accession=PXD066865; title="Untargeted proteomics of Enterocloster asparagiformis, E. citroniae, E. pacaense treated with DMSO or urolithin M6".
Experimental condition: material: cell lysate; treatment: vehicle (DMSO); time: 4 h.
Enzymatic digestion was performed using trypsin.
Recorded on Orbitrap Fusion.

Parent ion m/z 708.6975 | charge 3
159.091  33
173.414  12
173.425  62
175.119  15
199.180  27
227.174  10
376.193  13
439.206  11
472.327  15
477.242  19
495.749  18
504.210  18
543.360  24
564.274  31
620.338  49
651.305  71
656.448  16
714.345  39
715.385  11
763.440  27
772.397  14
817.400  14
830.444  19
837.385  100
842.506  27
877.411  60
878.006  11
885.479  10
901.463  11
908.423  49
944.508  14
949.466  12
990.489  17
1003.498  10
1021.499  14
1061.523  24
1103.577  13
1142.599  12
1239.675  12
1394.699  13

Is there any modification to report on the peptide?
No modification to report.

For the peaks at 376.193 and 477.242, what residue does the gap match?
The spacing comes out at 101.049. That corresponds to threonine (T), residue mass 101.048.

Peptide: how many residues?
A total of 19 residues.

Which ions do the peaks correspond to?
[(159.091, "immonium W"), (175.119, "y1"), (199.180, "a2"), (227.174, "b2"), (376.193, "y3"), (477.242, "y4"), (504.210, "int. PGYDA"), (564.274, "y5"), (651.305, "y6"), (837.385, "y7"), (908.423, "y8"), (949.466, "y17^2"), (1003.498, "y9-18"), (1021.499, "y9"), (1103.577, "b10"), (1394.699, "y12")]

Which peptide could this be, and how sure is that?
1. LIPGYDAPIYIAWSSTSNR, near certain, 98%

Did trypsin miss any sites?
No missed cleavages.

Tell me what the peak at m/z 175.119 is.
mz=175.119; ion=y1; description=the last residue (R), charge 1+

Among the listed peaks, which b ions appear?
b2 and b10.

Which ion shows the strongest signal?
Peak at m/z 837.385, assigned y7: the last 7 residues (WSSTSNR), charge 1+.